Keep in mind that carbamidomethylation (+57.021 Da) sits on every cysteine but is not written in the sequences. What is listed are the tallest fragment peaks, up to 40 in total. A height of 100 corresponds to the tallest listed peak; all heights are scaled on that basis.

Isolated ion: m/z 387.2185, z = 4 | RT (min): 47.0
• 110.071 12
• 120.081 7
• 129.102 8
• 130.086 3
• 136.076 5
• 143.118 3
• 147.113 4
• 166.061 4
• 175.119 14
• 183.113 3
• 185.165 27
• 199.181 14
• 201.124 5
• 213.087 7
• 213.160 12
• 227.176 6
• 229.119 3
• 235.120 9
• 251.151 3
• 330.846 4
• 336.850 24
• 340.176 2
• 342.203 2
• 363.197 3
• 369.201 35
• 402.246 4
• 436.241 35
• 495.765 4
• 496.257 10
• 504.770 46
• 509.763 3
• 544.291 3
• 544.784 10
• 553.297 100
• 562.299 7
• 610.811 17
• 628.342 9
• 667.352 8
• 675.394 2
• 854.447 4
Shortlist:
#1 VLLDPHSRPENLR - 99%
Molecular formula: C67H112N22O20
Calculated mass: 1544.8423 Da
Error: +1.7 ppm
Intensity explained: 87%
Bond coverage: 8 of 12
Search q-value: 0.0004
Fragment matches:
y1	175.119
y3	402.246
y5	628.342
y7++	436.241
y8++	504.770
y8+++	336.850
y9++	553.297
y9+++	369.201
y10++	610.811
y11++	667.352
b2	213.160
y7-NH3	854.447
y8-H2O++	495.765
y8-NH3++	496.257
y9-H2O++	544.291
y9-NH3++	544.784
a2	185.165
LL-CO internal	199.181
LD-CO internal	201.124
DP internal	213.087
LL internal	227.176
LD internal	229.119
PH internal	235.120
LLD internal	342.203
imm. H	110.071

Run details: Enzymatic digestion was performed using trypsin. Instrument and fragmentation method: Orbitrap Exploris 480, HCD.